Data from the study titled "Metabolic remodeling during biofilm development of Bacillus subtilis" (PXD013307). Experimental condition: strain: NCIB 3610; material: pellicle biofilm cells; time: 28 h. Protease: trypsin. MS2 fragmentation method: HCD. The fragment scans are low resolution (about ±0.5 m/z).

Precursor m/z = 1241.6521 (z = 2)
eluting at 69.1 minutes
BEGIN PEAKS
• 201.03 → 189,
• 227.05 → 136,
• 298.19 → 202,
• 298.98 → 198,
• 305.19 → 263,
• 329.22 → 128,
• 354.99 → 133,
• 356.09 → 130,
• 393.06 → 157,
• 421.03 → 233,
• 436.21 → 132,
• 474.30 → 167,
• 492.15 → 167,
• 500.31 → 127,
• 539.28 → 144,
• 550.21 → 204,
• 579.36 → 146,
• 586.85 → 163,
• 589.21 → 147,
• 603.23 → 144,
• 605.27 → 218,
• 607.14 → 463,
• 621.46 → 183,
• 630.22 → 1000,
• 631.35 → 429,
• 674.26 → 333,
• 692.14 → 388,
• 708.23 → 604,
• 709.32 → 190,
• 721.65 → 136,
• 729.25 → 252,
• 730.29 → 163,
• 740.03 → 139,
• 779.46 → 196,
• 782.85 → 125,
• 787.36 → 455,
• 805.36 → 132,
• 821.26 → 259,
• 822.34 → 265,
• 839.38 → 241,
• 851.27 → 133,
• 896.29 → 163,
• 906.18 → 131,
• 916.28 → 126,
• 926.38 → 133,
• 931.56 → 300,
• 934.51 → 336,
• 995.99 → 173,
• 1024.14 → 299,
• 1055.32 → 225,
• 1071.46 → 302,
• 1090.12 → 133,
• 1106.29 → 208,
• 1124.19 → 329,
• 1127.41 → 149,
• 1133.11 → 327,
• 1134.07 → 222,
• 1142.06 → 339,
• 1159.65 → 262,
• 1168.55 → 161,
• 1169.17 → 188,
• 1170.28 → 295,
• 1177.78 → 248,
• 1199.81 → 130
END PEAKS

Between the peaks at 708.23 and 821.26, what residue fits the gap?
A residue mass of 113.08, that of leucine or isoleucine (L/I), matches the observed gap of 113.03.

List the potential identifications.
SLAGYEAILHDIQHLLTGNMSAK
How sure: fairly high

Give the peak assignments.
201.03 (b2); 305.19 (y3); 329.22 (b4); 436.21 (y4); 492.15 (b5); 550.21 (y5); 589.21 (y6-H2O); 603.23 (b6-H2O); 607.14 (y6); 674.26 (b7-H2O); 692.14 (b7); 708.23 (y7); 709.32 (y7 isotope); 782.85 (y14 2+); 787.36 (b8-H2O); 805.36 (b8); 821.26 (y8); 839.38 (y15 2+); 916.28 (y9-H2O); 931.56 (y17 2+); 934.51 (y9); 995.99 (y18 2+); 1055.32 (b10); 1071.46 (y10); 1133.11 (b21 2+); 1142.06 (y21 2+); 1170.28 (b11)